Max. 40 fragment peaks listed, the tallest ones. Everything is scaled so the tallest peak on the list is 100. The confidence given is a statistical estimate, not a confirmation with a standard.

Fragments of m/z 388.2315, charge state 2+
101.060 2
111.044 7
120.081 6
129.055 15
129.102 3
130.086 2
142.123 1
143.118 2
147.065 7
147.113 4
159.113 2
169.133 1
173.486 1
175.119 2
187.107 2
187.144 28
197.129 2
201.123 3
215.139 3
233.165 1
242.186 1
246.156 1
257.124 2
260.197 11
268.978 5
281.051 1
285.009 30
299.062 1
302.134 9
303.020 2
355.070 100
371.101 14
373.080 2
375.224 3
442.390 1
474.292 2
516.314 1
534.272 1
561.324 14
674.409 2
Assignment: TLSVDLK (0.99)
Chemical formula: C34H62N8O12; Intensity explained: 28%; Cleavages seen: 6 of 6; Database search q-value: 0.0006; Neutral mass: 774.448 Da; Stretches of unproven order: none
Peak labels: [(187.144, "a2"), (561.324, "y5"), (260.197, "y2"), (302.134, "internal SVD"), (147.113, "y1"), (375.224, "y3"), (215.139, "b2"), (129.102, "y1-H2O"), (130.086, "y1-NH3"), (674.409, "y6"), (474.292, "y4"), (197.129, "b2-H2O"), (242.186, "y2-H2O")]

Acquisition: Species of origin: Chlamydomonas reinhardtii. Sample conditions: material: soluble secretome of mating gametes; extract: SDS-PAGE gel slice, tryptic digest. Protease: trypsin. Instrument of acquisition: Orbitrap Fusion.